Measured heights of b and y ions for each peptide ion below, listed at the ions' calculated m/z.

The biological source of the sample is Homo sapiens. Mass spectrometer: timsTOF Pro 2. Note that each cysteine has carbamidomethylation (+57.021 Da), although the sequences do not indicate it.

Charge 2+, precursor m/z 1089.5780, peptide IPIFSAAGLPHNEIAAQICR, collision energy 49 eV
335.150 | 549 y2
757.424 | 250 b8
870.508 | 300 b9
1308.648 | 949 y11
1478.753 | 999 y13
1531.827 | 575 b15

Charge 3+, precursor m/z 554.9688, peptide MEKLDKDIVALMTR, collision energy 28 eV
276.167 | 575 y2
389.185 | 150 b3
407.207 | 387 y3
430.713 | 150 b7(2+)
487.255 | 362 b8(2+)
520.291 | 887 y4
523.805 | 462 y9(2+)
536.789 | 999 b9(2+)
591.328 | 437 y5
617.296 | 162 b5
637.860 | 137 y11(2+)
690.397 | 649 y6
701.908 | 912 y12(2+)
745.391 | 537 b6
803.481 | 125 y7
860.418 | 262 b7
918.508 | 599 y8
973.502 | 337 b8

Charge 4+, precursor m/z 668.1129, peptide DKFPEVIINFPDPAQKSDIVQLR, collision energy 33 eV
288.203 | 69 y2
358.684 | 358 b6(2+)
416.262 | 255 y3
488.250 | 69 b4
515.330 | 152 y4
528.790 | 158 b9(2+)
579.336 | 565 y10(2+)
602.324 | 523 b10(2+)
617.293 | 220 b5
627.862 | 999 y11(2+)
628.414 | 158 y5
685.375 | 69 y12(2+)
716.361 | 413 b6
733.902 | 303 y13(2+)
743.441 | 76 y6
829.445 | 282 b7
830.473 | 344 y7
856.438 | 510 b15(2+)
864.457 | 310 y15(2+)
920.999 | 214 y16(2+)
942.529 | 276 b8
958.568 | 296 y8
977.541 | 76 y17(2+)
1056.572 | 76 b9
1157.664 | 158 y10
1254.716 | 296 y11
1466.796 | 76 y13

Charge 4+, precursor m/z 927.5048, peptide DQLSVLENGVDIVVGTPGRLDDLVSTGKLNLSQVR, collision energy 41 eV
244.093 | 442 b2
357.177 | 999 b3
444.209 | 426 b4
489.278 | 492 y4
507.806 | 803 y9(2+)
543.277 | 344 b5
601.846 | 524 y11(2+)
656.361 | 737 b6
707.922 | 737 y13(2+)
716.405 | 721 y6
829.489 | 180 y7
879.491 | 966 y16(2+)
975.518 | 950 b19(2+)
1014.605 | 180 y9
1034.579 | 164 y19(2+)
1113.614 | 393 y21(2+)
1163.148 | 180 y22(2+)
1212.682 | 164 y23(2+)
1269.224 | 164 y24(2+)
1301.754 | 753 y12
1326.738 | 524 y25(2+)
1461.804 | 442 y28(2+)

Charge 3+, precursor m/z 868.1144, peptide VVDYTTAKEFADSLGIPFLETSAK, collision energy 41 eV
199.144 | 266 b2
305.182 | 213 y3
314.171 | 205 b3
406.230 | 139 y4
446.742 | 999 y8(2+)
477.234 | 94 b4
503.284 | 188 y9(2+)
535.272 | 221 y5
578.282 | 94 b5
648.356 | 446 y6
670.822 | 295 b12(2+)
679.330 | 139 b6
714.338 | 106 b13(2+)
750.367 | 111 b7
795.425 | 156 y7
799.391 | 111 b15(2+)
878.462 | 98 b8
892.477 | 704 y8
1005.562 | 217 y9
1007.504 | 168 b9
1062.583 | 307 y10
1063.554 | 135 y20(2+)
1145.086 | 90 y21(2+)
1154.573 | 94 b10
1175.667 | 90 y11
1202.600 | 340 y22(2+)
1225.610 | 242 b11
1228.615 | 41 b23(2+)
1262.699 | 213 y12
1340.637 | 41 b12
1377.726 | 287 y13
1427.669 | 172 b13
1448.763 | 192 y14
1597.774 | 45 b15

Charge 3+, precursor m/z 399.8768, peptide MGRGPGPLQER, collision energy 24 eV
327.163 | 365 b7(2+)
345.170 | 42 b3
350.193 | 180 y6(2+)
398.719 | 160 y7(2+)
402.192 | 176 b4
427.230 | 122 y8(2+)
432.220 | 819 y3
499.245 | 97 b5
505.281 | 222 y9(2+)
533.791 | 999 y10(2+)
545.304 | 348 y4
556.266 | 965 b6
642.357 | 151 y5
699.378 | 285 y6
796.431 | 42 y7
853.453 | 55 y8

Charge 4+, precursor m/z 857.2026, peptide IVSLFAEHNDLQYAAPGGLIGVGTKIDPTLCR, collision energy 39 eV
552.298 | 278 y9(2+)
563.780 | 999 b10(2+)
620.322 | 433 b11(2+)
646.334 | 511 y5
658.853 | 533 y12(2+)
684.351 | 866 b12(2+)
765.883 | 511 b13(2+)
874.445 | 688 y7
877.485 | 666 y17(2+)
1011.526 | 233 b9
1084.063 | 322 b21(2+)
1160.609 | 566 y10
1239.637 | 255 b11
1367.695 | 477 b12
1672.833 | 233 b15

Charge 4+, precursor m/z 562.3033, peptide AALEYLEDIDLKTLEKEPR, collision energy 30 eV
272.172 | 277 y2
401.214 | 571 y3
529.309 | 392 y4
557.335 | 508 y9(2+)
614.848 | 544 y10(2+)
658.352 | 518 y5
671.390 | 187 y11(2+)
728.904 | 999 y12(2+)
771.436 | 392 y6
849.967 | 437 y14(2+)
872.484 | 446 y7
931.499 | 508 y15(2+)
1113.663 | 259 y9
1228.690 | 490 y10

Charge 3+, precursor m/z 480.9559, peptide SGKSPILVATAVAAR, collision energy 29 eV
246.156 | 57 y2
273.156 | 180 b3
317.193 | 462 y3
342.208 | 172 b7(2+)
360.188 | 128 b4
416.262 | 352 y4
427.261 | 154 b9(2+)
457.241 | 304 b5
487.299 | 884 y5
541.340 | 44 y11(2+)
570.325 | 999 b6
588.346 | 955 y6
659.383 | 546 y7
683.409 | 625 b7
758.452 | 379 y8
782.477 | 48 b8
853.514 | 251 b9
871.536 | 44 y9

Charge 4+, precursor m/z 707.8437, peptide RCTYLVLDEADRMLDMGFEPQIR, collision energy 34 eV
397.205 | 230 b6(2+)
513.314 | 999 y4
642.357 | 192 y5
694.334 | 826 b5
789.425 | 211 y6
793.403 | 903 b6
812.385 | 749 b13(2+)
846.447 | 403 y7
906.487 | 749 b7
961.940 | 807 y16(2+)
1020.471 | 423 b17(2+)
1094.005 | 903 b18(2+)